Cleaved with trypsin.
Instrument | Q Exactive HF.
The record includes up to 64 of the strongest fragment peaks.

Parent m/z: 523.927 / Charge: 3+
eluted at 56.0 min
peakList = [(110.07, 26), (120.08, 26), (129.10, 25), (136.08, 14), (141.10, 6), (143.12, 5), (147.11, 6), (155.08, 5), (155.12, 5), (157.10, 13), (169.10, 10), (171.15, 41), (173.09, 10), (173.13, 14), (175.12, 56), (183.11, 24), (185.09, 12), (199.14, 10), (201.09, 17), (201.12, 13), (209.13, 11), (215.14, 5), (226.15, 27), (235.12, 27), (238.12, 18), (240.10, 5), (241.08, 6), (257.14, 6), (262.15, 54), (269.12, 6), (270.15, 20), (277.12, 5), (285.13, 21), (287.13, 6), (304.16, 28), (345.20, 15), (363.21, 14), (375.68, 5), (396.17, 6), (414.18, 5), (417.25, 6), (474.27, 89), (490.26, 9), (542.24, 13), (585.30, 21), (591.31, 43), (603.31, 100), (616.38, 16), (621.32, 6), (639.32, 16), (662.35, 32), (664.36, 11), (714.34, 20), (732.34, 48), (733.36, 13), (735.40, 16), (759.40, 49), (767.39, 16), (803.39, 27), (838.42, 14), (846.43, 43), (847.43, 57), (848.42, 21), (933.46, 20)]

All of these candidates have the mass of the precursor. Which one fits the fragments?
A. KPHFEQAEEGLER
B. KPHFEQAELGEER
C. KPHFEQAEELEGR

Candidate A. Matched b and y ions: 13 for A, 10 for B and 10 for C.

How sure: 99%
Fragment assignments:
175.12,y1
304.16,y2
417.25,y3
209.13,y3^2
474.27,y4
603.31,y5
732.34,y6
803.39,y7
226.15,b2
363.21,b3
639.32,b5
767.39,b6
838.42,b7
287.13,y2-17
585.30,y5-18
714.34,y6-18
345.20,b3-18
621.32,b5-18
375.68,b6-17^2
173.09,int AE-28
201.09,int AE
235.12,int PH
257.14,int HF-28
277.12,int FE
285.13,int HF
396.17,int HFE-18
414.18,int HFE
542.24,int HFEQ
110.07,H immonium
120.08,F immonium